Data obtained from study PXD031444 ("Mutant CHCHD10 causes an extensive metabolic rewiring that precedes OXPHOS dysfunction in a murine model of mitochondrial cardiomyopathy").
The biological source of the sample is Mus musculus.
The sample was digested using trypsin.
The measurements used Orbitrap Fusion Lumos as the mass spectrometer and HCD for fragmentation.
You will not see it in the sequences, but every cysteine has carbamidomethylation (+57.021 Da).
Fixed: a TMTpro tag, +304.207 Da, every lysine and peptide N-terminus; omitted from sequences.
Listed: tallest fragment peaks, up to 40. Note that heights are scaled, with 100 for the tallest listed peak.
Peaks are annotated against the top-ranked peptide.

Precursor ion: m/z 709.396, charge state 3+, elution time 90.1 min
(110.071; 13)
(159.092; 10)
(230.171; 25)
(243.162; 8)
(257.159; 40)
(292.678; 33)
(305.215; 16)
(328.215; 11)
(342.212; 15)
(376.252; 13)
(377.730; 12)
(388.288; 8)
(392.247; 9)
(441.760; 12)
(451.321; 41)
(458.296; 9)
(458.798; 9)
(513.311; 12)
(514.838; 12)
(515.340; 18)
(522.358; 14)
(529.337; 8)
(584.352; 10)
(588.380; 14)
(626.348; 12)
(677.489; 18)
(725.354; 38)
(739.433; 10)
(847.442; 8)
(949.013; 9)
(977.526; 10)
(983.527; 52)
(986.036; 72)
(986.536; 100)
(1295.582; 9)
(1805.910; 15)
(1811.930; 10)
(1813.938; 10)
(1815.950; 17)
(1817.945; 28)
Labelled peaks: y1 = 451.32, y3 = 677.49, b1 = 392.25, b3 = 626.35, b4 = 739.43, whole tag = 305.22
Possible identities:
1) SAYLMGLNSADLLK, carrying a sodium ion in place of a proton (+21.982 Da) at an undetermined site (40%)
2) none of these (60%)